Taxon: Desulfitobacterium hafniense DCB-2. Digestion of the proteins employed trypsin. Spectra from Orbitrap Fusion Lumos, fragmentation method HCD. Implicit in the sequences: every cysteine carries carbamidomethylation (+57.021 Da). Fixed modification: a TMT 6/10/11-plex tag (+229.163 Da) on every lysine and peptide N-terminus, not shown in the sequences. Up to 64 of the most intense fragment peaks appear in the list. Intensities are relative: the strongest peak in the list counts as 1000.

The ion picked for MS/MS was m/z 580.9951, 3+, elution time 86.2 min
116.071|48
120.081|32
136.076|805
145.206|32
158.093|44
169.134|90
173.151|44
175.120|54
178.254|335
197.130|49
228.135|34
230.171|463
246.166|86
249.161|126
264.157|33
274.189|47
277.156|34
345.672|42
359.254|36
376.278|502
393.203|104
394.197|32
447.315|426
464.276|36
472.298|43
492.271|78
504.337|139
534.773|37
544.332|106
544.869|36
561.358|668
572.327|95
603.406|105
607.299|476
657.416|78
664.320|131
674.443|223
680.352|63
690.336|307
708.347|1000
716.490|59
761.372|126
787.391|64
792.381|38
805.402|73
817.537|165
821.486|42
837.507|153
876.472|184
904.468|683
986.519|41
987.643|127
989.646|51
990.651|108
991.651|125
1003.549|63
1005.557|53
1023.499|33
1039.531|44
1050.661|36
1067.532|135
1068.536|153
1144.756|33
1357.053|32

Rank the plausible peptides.
M[+31.9898]VDTPVYLNAK
Certainty: very likely, 90%

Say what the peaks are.
376.278  y1
447.315  y2
561.358  y3
674.443  y4
837.507  y5
393.203  b1
492.271  b2
607.299  b3
708.347  b4
805.402  b5
904.468  b6
1067.532  b7
359.254  y1-NH3
544.332  y3-NH3
657.416  y4-NH3
690.336  b4-H2O
787.391  b5-H2O
464.276  a2
680.352  a4
876.472  a6
1039.531  a7
169.134  PV-CO internal
197.130  PV internal
228.135  LN internal
249.161  YL-CO internal
277.156  YL internal
136.076  immonium Y
230.171  cleaved tag
1068.536  b7 iso1

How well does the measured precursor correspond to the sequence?
Theoretical m/z = 580.9917, thus error = +5.8 ppm.